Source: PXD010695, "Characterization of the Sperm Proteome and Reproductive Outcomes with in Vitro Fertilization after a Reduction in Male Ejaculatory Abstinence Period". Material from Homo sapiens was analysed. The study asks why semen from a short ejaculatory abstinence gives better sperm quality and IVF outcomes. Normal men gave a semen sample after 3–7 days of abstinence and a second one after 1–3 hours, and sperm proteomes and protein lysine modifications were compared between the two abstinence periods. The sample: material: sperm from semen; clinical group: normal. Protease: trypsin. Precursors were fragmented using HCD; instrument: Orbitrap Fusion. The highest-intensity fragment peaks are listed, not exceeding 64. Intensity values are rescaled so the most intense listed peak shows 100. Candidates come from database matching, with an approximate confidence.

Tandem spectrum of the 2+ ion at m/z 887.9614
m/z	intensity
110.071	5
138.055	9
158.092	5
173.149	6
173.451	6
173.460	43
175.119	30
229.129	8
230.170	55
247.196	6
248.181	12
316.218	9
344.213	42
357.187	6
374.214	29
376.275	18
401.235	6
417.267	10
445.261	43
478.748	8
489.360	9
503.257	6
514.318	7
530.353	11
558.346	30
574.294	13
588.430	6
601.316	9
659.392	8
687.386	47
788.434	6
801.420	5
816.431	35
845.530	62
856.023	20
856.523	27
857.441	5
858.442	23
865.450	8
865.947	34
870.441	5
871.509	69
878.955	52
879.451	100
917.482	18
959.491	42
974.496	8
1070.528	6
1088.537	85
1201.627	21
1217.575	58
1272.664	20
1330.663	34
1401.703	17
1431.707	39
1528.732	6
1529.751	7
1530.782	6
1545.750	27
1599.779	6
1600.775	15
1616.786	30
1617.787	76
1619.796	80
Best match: [TMT6plex]-NTIEETGNLAEQAR, 99%
PTMs: a TMT 6/10/11-plex tag on the N-terminus | Share of listed intensity explained: 60% | Protein: Laminin subunit gamma-1 (LAMC1, P11047) | Protein positions: 1122-1135 | Species: Homo sapiens | Precursor neutral mass: 1773.908 Da | Stretches of unproven order: none
Peaks accounted for:
110.071	5	?
138.055	9	?
158.092	5	y1-NH3
173.149	6	?
173.451	6	?
173.460	43	?
175.119	30	y1
229.129	8	y2-NH3
230.170	55	intact tag
247.196	6	?
248.181	12	?
316.218	9	a1
344.213	42	b1
357.187	6	y3-NH3
374.214	29	y3
376.275	18	?
401.235	6	?
417.267	10	a2
445.261	43	b2
478.748	8	?
489.360	9	?
503.257	6	y4
514.318	7	?
530.353	11	a3
558.346	30	b3
574.294	13	y5
588.430	6	?
601.316	9	?
659.392	8	a4
687.386	47	b4
788.434	6	a5
801.420	5	y7
816.431	35	b5
845.530	62	?
856.023	20	?
856.523	27	?
857.441	5	?
858.442	23	y8
865.450	8	?
865.947	34	?
870.441	5	?
871.509	69	?
878.955	52	precursor-H2O^2
879.451	100	precursor-NH3^2
917.482	18	b6
959.491	42	y9
974.496	8	b7
1070.528	6	b8-H2O
1088.537	85	b8
1201.627	21	b9
1217.575	58	y11
1272.664	20	b10
1330.663	34	y12
1401.703	17	b11
1431.707	39	y13
1528.732	6	?
1529.751	7	b12
1530.782	6	?
1545.750	27	?
1599.779	6	?
1600.775	15	?
1616.786	30	?
1617.787	76	?
1619.796	80	?